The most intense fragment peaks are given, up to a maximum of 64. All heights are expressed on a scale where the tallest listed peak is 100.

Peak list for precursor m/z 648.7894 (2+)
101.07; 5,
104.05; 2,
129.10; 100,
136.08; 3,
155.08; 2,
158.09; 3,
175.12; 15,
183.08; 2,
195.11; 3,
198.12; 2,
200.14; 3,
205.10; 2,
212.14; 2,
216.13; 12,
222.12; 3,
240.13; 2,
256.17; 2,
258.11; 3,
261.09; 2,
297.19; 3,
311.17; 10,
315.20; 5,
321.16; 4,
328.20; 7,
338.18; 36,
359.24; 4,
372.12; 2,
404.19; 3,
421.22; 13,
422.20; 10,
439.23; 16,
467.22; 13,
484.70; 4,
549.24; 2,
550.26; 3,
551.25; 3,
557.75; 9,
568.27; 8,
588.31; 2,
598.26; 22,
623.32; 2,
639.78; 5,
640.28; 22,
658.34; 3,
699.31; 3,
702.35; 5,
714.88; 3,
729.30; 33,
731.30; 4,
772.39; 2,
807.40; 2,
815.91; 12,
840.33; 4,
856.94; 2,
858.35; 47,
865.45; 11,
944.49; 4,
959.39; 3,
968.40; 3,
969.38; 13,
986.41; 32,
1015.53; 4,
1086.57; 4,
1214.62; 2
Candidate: (pyro)-QAKQEMMEYR (99%)
Modifications: cyclisation to pyroglutamate on the N-terminus
Chemical formula: C54H85N15O18S2
Calculated mass: 1295.5638 Da
Error: +0.3 ppm
Bond coverage: 8 of 9
From protein: Desmin (DES, P17661)
Protein positions: 316-325
Organism: Homo sapiens
Marked peaks: {"y1": 175.12, "y2": 338.18, "y3": 467.22, "y4": 598.26, "y5": 729.30, "y6": 858.35, "y7": 986.41, "y8^2": 557.75, "b2": 183.08, "b3": 311.17, "b4": 439.23, "b5": 568.27, "b6": 699.31, "b8": 959.39, "y1-NH3": 158.09, "y2-NH3": 321.16, "y6-H2O": 840.33, "y7-H2O": 968.40, "y7-NH3": 969.38, "y7-H2O^2": 484.70, "y8-NH3^2": 549.24, "b4-H2O": 421.22, "b4-NH3": 422.20, "b5-H2O": 550.26, "b5-NH3": 551.25, "a2": 155.08, "precursor-H2O^2": 639.78, "precursor-NH3^2": 640.28, "internal-AK": 200.14, "internal-QE": 258.11, "internal-EM": 261.09, "internal-AKQ": 328.20, "imm. Q": 101.07, "imm. M": 104.05, "imm. Y": 136.08}
Likely interfering peptide: SKVSDLTQAANKNNDALR, 3+, precursor 649.01. Ions: b2 216.13, b3 315.20, y3 359.24, y5 588.31, y6 702.35, y8 944.49, y9 1015.53, y10 1086.57, y11 1214.62

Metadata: Material from Homo sapiens was analysed. Experimental condition: run type: fraction series; material: ureter tissue; clinical group: healthy; extract: whole tissue protein extract, OFFGel isoelectric focusing prefractionation, tryptic digest; method: Q Exactive, 120 min reversed-phase gradient, DDA; fraction: OFFGel fraction 2. Digestion of the proteins employed trypsin. Fragmentation mode: HCD.